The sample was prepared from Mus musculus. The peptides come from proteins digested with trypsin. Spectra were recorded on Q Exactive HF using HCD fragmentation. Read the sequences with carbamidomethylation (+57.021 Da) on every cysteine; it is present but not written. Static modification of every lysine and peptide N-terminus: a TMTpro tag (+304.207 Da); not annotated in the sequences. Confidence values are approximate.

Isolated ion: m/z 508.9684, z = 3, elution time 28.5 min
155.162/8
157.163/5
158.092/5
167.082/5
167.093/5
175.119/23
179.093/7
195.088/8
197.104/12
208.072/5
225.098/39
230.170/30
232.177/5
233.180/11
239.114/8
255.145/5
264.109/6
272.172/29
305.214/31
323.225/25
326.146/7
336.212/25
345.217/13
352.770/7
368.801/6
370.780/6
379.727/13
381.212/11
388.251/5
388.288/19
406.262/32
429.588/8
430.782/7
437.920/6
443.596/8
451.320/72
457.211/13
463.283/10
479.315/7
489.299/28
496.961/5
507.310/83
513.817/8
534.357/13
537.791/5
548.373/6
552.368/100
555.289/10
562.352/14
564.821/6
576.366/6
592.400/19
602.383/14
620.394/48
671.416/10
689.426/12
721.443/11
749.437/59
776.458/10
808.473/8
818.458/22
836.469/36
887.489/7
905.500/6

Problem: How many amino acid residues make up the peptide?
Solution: It has 8 residues.

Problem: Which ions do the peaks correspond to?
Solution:
552.368,y2
507.310,b2
451.320,y1
749.437,b4
620.394,b3
225.098,internal SH
836.469,b5
406.262,b1
305.214,intact tag
489.299,b2-H2O
336.212,y3-H2O^2
818.458,b5-H2O
592.400,a3
602.383,b3-H2O
379.727,y4-H2O^2
534.357,y2-H2O
345.217,y3^2
197.104,internal SH-CO
689.426,y3
721.443,a4
776.458,y4
671.416,y3-H2O
239.114,internal HT
808.473,a5
479.315,a2
326.146,internal SHT
887.489,y5-H2O
905.500,y5
537.791,b7^2

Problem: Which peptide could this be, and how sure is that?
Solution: TTIESHTK (0.99)

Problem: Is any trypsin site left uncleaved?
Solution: No.

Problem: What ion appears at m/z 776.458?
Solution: For m/z 776.458, the assignment is y4: the last 4 residues (SHTK), charge 1+.

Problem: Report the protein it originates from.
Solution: Nuclear pore complex protein Nup214 (Nup214, Q80U93), residues 913 to 920.